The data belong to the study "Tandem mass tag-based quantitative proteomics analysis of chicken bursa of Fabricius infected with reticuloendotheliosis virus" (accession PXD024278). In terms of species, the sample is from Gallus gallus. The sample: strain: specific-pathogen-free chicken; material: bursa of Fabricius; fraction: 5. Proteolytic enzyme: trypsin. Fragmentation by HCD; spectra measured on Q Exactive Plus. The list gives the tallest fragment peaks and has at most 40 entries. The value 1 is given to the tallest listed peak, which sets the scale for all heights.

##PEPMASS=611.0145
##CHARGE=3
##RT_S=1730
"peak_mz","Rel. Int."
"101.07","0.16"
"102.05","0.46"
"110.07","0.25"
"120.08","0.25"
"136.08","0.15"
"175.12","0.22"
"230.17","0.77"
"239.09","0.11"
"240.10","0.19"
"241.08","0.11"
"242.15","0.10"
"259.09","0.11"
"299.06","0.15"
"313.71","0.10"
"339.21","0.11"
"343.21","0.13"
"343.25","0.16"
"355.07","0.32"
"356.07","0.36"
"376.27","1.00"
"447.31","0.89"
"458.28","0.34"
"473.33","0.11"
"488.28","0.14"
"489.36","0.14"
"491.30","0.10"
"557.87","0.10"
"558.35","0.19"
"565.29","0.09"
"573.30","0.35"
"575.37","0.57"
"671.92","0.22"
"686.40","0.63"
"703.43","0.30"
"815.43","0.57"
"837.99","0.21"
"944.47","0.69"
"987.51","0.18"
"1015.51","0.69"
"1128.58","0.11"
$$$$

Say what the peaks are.
* 376.27 = y1
* 447.31 = y2
* 575.37 = y3
* 703.43 = y4
* 343.25 = b1
* 458.28 = b2
* 573.30 = b3
* 686.40 = b4
* 815.43 = b5
* 944.47 = b6
* 1015.51 = b7
* 558.35 = y3-NH3
* 241.08 = EE-H2O internal
* 242.15 = LQ internal
* 259.09 = EE internal
* 101.07 = immonium Q
* 102.05 = immonium E
* 230.17 = whole tag

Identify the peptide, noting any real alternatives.
(+229.16)-LN(+0.98)DLEEALQQAK(+229.16)
Confidence: 99%
Alternative assignments: none

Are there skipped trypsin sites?
No missed cleavages.